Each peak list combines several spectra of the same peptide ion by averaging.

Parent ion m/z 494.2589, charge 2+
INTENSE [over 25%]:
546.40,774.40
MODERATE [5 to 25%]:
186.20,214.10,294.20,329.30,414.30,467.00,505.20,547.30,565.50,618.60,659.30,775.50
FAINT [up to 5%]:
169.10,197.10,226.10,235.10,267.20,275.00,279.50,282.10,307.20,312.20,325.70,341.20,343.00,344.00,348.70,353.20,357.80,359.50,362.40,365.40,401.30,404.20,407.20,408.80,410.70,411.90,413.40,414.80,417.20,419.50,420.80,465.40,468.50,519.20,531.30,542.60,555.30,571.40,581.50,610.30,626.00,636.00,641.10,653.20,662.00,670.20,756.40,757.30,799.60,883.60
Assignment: NVDIPSSQK (confidence 99%)
Calculated monoisotopic mass: 986.5033 Da; Bond coverage: 3 of 8; Protein: Dihydrosphingosine 1-phosphate phosphatase C823.11 (SPAC823.11, Q9P6N5); Organism: Schizosaccharomyces pombe; Order not fixed by the main ion series: N1-V2, P5-K9
Peak assignments:
m/z 186.20: a(2)
m/z 197.10: b(2)-NH3
m/z 214.10: b(2)
m/z 312.20: b(3)-NH3
m/z 329.30: b(3)
m/z 414.30: a(4)
m/z 546.40: y(5)
m/z 547.30: y(5) M+1
m/z 659.30: y(6)
m/z 756.40: y(7)-H2O
m/z 774.40: y(7)
m/z 775.50: y(7) M+1

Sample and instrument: Species: Schizosaccharomyces pombe. The spectra were recorded with CID fragmentation. Low-resolution MS/MS; allow 0.5 m/z on fragment masses.